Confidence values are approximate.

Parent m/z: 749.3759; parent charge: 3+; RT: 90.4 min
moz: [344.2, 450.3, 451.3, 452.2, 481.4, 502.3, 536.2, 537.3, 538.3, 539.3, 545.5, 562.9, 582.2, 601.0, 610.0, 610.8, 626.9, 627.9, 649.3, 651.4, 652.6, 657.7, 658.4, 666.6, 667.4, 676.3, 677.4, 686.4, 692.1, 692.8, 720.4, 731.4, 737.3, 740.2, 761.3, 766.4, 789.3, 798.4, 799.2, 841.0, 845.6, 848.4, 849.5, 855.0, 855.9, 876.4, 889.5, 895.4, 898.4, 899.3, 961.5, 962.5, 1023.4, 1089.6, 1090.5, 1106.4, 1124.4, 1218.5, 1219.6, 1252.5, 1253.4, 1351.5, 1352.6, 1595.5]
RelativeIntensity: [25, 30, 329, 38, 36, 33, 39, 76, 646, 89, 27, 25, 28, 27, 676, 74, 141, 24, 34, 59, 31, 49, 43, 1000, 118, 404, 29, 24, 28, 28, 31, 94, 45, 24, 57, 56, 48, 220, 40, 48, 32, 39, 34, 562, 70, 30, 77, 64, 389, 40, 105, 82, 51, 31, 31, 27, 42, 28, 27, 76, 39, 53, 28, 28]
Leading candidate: (tmtpro)-TC(triox)GFDFTGAVEDISK(tmtpro)
How sure: good
Lower-ranked matches: none in contention
Modifications: a TMTpro tag on the N-terminus, trioxidation on C2 and a TMTpro tag on K15; Formula: C85[13C]14H154N18[15N]4O34S; Monoisotopic mass: 2245.1070 Da; Precursor error: -0.5 ppm; Bond coverage: 10 of 14; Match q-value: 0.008; Protein: Aspartate aminotransferase, mitochondrial (GOT2, P00505); Neutral mass: 2245.106 Da; Residues the ladder does not order: T1-F4, G8-A9
Fragment annotation: 451.3 -> y1, 538.3 -> y2, 651.4 -> y3, 766.4 -> y4, 895.4 -> y5, 761.3 -> b4, 876.4 -> b5, 1023.4 -> b6, 1124.4 -> b7, 1252.5 -> b9, 626.9 -> b9²⁺, 1351.5 -> b10, 676.3 -> b10²⁺, 1595.5 -> b12, 798.4 -> b12²⁺, 855.0 -> b13²⁺, 898.4 -> b14²⁺, 1106.4 -> b7-H2O, 582.2 -> b8-H2O²⁺, 789.3 -> b12-H2O²⁺, 889.5 -> b14-H2O²⁺, 452.2 -> y1 M+1, 539.3 -> y2 M+1, 652.6 -> y3 M+1, 1253.4 -> b9 M+1, 1352.6 -> b10 M+1

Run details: Origin (species): Homo sapiens. Retina punches were lysed in SDS/TEAB by bead beating and sonication, then S-Trap trypsin digested and TMTpro 16-plex labelled. The mixture was split into 20 online high-pH fractions, then run on low-pH 140-min RP LC on an Orbitrap Eclipse with SPS-MS3. Recorded for this sample: material: retina (macular punch inferior to fovea); mixed in multiplex: post-mortem interval 12 h and 18 h, 7 donors; fraction: high pH fraction 25% acetonitrile. The proteins had been digested by trypsin. MS/MS on Orbitrap Eclipse, fragmentation by CID. Fragments were measured at unit resolution, so match them within 0.5 m/z.